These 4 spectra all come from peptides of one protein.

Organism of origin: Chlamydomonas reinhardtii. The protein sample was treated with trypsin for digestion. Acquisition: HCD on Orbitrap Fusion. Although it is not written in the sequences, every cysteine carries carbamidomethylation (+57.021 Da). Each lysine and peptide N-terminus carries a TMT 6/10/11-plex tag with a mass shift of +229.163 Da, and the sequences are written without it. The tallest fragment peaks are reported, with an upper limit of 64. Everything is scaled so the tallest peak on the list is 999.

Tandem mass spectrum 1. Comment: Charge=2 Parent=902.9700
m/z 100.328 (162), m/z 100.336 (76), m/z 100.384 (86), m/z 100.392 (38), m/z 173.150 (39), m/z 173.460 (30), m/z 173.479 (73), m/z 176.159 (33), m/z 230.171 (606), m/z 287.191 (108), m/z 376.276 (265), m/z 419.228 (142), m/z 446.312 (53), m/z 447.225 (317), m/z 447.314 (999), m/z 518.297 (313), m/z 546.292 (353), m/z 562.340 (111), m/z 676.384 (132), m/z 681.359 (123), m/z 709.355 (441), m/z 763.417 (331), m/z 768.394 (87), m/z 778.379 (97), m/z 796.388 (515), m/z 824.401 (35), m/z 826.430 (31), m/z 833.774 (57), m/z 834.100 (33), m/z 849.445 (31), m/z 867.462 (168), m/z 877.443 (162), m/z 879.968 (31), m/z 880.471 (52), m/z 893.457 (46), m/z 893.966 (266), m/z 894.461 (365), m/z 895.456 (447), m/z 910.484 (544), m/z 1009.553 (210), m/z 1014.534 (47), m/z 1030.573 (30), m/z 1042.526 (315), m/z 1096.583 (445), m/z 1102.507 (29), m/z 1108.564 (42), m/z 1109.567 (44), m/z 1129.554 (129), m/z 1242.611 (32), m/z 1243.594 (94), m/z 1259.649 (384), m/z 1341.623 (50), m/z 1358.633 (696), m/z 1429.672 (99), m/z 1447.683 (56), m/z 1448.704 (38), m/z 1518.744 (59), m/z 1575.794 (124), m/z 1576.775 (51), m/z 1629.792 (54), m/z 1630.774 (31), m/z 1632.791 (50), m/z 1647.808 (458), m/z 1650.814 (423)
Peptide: GCVYSVFSNDAK
Reliability: very high, 99%
Competing matches: n/a
Marked peaks: 447.314 -> y2 | 1358.633 -> b10 | 230.171 -> cleaved tag | 910.484 -> y6 | 796.388 -> b5 | 895.456 -> b6 | 1096.583 -> y8 | 709.355 -> b4 | 1259.649 -> y9 | 894.461 -> precursor-NH3++ | 546.292 -> b3 | 763.417 -> y5 | 447.225 -> b2 | 1042.526 -> b7 | 518.297 -> a3 | 893.966 -> precursor-H2O++ | 376.276 -> y1 | 1009.553 -> y7 | 867.462 -> a6 | 877.443 -> b6-H2O | 419.228 -> a2 | 676.384 -> y4 | 1129.554 -> b8 | 681.359 -> a4 | 562.340 -> y3 | 287.191 -> b1 | 1429.672 -> b11 | 778.379 -> b5-H2O | 1243.594 -> b9 | 768.394 -> a5 | 1518.744 -> y11 | 1014.534 -> a7 | 893.457 -> y6-NH3

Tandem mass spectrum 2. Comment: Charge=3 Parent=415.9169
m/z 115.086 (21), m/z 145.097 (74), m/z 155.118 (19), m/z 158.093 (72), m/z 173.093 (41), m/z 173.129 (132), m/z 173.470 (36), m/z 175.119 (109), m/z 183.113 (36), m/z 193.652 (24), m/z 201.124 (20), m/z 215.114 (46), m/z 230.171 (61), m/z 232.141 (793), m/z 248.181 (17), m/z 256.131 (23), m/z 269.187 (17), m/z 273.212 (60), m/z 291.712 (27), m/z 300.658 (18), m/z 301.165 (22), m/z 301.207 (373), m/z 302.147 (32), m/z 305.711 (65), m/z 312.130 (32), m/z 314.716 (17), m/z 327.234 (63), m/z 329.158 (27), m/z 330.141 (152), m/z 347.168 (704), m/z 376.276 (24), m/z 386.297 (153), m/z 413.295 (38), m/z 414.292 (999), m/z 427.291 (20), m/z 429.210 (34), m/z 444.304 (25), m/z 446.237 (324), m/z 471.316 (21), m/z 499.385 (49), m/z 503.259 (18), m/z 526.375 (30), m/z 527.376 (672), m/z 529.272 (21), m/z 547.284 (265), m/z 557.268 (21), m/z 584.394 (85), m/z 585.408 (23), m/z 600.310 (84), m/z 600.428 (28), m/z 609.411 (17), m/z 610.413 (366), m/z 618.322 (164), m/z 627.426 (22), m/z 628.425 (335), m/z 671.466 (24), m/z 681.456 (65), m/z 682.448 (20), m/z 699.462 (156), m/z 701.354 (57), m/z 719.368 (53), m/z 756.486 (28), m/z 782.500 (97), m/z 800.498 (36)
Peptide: AILTATVN[+0.9840]GR
Reliability: very high, 99%
Competing matches: n/a
Marked peaks: 414.292 -> b2 | 232.141 -> y2 | 347.168 -> y3 | 527.376 -> b3 | 301.207 -> b1 | 610.413 -> b4-H2O | 628.425 -> b4 | 446.237 -> y4 | 547.284 -> y5 | 618.322 -> y6 | 699.462 -> b5 | 386.297 -> a2 | 330.141 -> y3-NH3 | 173.129 -> TV-CO internal | 175.119 -> y1 | 782.500 -> b6-H2O | 600.310 -> y6-H2O | 145.097 -> TA-CO internal | 158.093 -> y1-NH3 | 681.456 -> b5-H2O | 230.171 -> cleaved tag | 273.212 -> a1 | 701.354 -> y7-H2O | 719.368 -> y7 | 499.385 -> a3 | 215.114 -> y2-NH3 | 173.093 -> TA internal | 183.113 -> TV-H2O internal | 429.210 -> y4-NH3 | 600.428 -> a4 | 329.158 -> y3-H2O | 671.466 -> a5 | 529.272 -> y5-H2O | 201.124 -> TV internal | 300.658 -> y6-H2O++

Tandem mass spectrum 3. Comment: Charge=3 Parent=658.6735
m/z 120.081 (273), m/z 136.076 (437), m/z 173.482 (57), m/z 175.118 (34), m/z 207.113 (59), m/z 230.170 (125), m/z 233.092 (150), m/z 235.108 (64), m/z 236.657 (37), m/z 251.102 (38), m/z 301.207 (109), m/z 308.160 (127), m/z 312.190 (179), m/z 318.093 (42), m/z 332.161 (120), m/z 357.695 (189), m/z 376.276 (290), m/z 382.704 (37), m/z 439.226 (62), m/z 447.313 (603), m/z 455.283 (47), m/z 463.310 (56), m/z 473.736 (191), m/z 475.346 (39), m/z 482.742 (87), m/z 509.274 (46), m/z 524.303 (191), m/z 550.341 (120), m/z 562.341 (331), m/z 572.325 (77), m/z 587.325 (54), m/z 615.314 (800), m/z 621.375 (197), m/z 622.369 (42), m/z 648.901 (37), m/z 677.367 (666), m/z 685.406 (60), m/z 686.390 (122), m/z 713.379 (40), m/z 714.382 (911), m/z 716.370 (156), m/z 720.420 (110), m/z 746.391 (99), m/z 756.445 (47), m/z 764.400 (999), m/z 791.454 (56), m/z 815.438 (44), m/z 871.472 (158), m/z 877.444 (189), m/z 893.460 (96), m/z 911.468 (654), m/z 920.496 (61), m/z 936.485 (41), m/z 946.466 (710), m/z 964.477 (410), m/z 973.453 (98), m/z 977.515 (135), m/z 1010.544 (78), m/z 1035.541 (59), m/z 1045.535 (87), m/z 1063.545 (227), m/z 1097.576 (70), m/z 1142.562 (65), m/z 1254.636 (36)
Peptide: APGCVYSVFSN[+0.9840]DAK
Reliability: very high, 99%
Competing matches: n/a
Marked peaks: 764.400 -> y5 | 714.382 -> b5 | 615.314 -> b4 | 946.466 -> b7-H2O | 677.367 -> y4 | 911.468 -> y6 | 447.313 -> y2 | 136.076 -> Y immonium | 964.477 -> b7 | 562.341 -> y3 | 376.276 -> y1 | 120.081 -> F immonium | 1063.545 -> b8 | 877.444 -> b6 | 233.092 -> YS-H2O internal | 230.170 -> cleaved tag | 686.390 -> a5 | 301.207 -> b1 | 746.391 -> y5-H2O | 893.460 -> y6-H2O | 1045.535 -> b8-H2O | 1010.544 -> y7 | 1097.576 -> y8 | 235.108 -> FS internal | 207.113 -> FS-CO internal | 455.283 -> b3 | 318.093 -> SN[+0.9840]D internal | 936.485 -> a7 | 251.102 -> YS internal | 382.704 -> y5++

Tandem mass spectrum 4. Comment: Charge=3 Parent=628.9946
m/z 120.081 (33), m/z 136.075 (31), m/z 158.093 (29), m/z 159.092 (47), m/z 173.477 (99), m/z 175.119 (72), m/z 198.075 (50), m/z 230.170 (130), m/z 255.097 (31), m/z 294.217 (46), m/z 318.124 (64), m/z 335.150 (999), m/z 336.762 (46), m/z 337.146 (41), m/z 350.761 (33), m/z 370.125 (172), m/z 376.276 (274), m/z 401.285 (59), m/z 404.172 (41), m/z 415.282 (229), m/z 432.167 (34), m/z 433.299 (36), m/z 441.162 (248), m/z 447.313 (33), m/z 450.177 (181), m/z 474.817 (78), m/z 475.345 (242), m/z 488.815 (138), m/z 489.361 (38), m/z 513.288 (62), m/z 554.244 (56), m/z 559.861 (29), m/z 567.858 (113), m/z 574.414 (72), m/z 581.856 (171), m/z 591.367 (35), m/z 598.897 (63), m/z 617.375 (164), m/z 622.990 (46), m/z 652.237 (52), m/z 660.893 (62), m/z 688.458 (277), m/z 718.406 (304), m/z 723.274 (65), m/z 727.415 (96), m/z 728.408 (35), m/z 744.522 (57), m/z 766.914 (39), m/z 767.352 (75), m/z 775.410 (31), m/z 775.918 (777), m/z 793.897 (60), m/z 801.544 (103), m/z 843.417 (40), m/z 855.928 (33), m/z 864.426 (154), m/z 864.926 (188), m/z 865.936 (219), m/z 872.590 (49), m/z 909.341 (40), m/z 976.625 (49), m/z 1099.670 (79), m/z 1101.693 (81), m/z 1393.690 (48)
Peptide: KIEFWASDN[+0.9840]CR
Reliability: very high, 99%
Competing matches: n/a
Marked peaks: 335.150 -> y2 | 775.918 -> b9++ | 718.406 -> b8++ | 415.282 -> b3++ | 450.177 -> y3 | 581.856 -> b5++ | 617.375 -> b6++ | 488.815 -> b4++ | 230.170 -> cleaved tag | 175.119 -> y1 | 723.274 -> y6 | 318.124 -> y2-NH3 | 660.893 -> b7++ | 652.237 -> y5 | 976.625 -> b4 | 159.092 -> W immonium | 622.990 -> precursor-H2O+++ | 294.217 -> b1++ | 766.914 -> b9-H2O++ | 432.167 -> y3-H2O | 350.761 -> b2++ | 855.928 -> b10++ | 120.081 -> F immonium | 158.093 -> y1-NH3

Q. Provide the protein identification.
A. Pherophorin domain-containing protein (CHLRE_17g696700v5, A0A2K3CNM5).

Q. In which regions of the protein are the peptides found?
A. AILTATVNGR (101-110), KIEFWASDNCR (288-298), APGCVYSVFSNDAK (366-379), GCVYSVFSNDAK (368-379).

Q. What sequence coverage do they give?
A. Coverage by residue: 35 of 391 (9%).